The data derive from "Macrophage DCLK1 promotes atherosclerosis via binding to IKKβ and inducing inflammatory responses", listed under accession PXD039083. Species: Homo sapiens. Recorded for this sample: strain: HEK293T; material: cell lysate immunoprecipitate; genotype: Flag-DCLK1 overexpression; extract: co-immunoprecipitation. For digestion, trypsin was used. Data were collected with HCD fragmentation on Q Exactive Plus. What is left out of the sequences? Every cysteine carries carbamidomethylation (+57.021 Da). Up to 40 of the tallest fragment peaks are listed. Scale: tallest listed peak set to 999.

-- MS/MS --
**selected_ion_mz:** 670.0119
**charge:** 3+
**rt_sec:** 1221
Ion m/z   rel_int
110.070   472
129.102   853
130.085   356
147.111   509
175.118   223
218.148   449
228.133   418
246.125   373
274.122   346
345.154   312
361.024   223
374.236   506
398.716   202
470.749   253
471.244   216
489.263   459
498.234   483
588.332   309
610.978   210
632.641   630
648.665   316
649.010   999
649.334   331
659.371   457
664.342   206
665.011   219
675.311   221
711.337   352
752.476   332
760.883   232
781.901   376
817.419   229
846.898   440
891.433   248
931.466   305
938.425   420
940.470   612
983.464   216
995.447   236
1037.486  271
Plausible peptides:
- INM[Oxidation]AHLCIVGSHAVN[Deamidated]GVAK: 90%
Mods: oxidation on M3 and deamidation on N15
Molecular formula: C85H142N26O26S2
Protein: Glycogen phosphorylase, liver form (PYGL, P06737)
Protein positions: 440-458
Precursor neutral mass: 2007.014 Da
Marked peaks: 147.111 is y1 | 218.148 is y2 | 374.236 is y4 | 489.263 is y5 | 588.332 is y6 | 659.371 is y7 | 398.716 is y8(2+) | 940.470 is y10 | 470.749 is y10(2+) | 781.901 is y15(2+) | 817.419 is y16(2+) | 228.133 is b2 | 675.311 is b12(2+) | 129.102 is y1-18 | 130.085 is y1-17 | 246.125 is int LC-28 | 274.122 is int LC | 110.070 is imm(H)